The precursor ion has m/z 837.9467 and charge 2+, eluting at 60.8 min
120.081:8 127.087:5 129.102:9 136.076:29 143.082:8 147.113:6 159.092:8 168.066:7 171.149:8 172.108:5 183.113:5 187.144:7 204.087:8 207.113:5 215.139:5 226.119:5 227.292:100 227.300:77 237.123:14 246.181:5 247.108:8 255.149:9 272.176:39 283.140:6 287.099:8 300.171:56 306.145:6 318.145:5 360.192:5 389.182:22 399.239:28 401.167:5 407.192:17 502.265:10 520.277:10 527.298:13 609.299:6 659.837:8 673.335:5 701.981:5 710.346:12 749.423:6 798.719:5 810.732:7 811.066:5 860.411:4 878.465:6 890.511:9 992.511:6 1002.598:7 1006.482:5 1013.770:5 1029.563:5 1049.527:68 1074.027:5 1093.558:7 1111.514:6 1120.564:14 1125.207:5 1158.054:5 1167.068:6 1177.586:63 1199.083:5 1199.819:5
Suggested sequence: WLVVGAPLETNGYQK - 0.99
PTMs: none; Calculated monoisotopic mass: 1673.8777 Da; Mass error: +0.7 ppm; Share of listed intensity explained: 40%; Bonds covered: 8 of 14; From protein: Integrin alpha-11 (ITGA11, Q9UKX5); Organism: Homo sapiens; Observed mass: 1673.879 Da; Residues the ladder does not order: W1-L2, P7-E9, N11-Q14
Ions assigned:
120.081 8 ?
127.087 5 ?
129.102 9 y1-18
136.076 29 imm. Y
143.082 8 ?
147.113 6 y1
159.092 8 imm. W
168.066 7 ?
171.149 8 ?
172.108 5 ?
183.113 5 ?
187.144 7 ?
204.087 8 ?
207.113 5 ?
215.139 5 ?
226.119 5 int(GAP)
227.292 100 ?
227.300 77 ?
237.123 14 ?
246.181 5 ?
247.108 8 ?
255.149 9 ?
272.176 39 a2
283.140 6 ?
287.099 8 ?
300.171 56 b2
306.145 6 ?
318.145 5 ?
360.192 5 ?
389.182 22 ?
399.239 28 b3
401.167 5 ?
407.192 17 ?
502.265 10 ?
520.277 10 ?
527.298 13 ?
609.299 6 y5
659.837 8 ?
673.335 5 ?
701.981 5 ?
710.346 12 y6
749.423 6 ?
798.719 5 ?
810.732 7 ?
811.066 5 ?
860.411 4 ?
878.465 6 ?
890.511 9 ?
992.511 6 ?
1002.598 7 ?
1006.482 5 ?
1013.770 5 ?
1029.563 5 ?
1049.527 68 y9
1074.027 5 ?
1093.558 7 ?
1111.514 6 ?
1120.564 14 y10
1125.207 5 ?
1158.054 5 ?
1167.068 6 ?
1177.586 63 y11
1199.083 5 ?
1199.819 5 ?

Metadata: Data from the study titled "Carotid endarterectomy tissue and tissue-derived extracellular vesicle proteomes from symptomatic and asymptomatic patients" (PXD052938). Organism: Homo sapiens. Digestion enzyme: trypsin. The peptide ions were fragmented by HCD; the mass spectrometer was Orbitrap Exploris 480.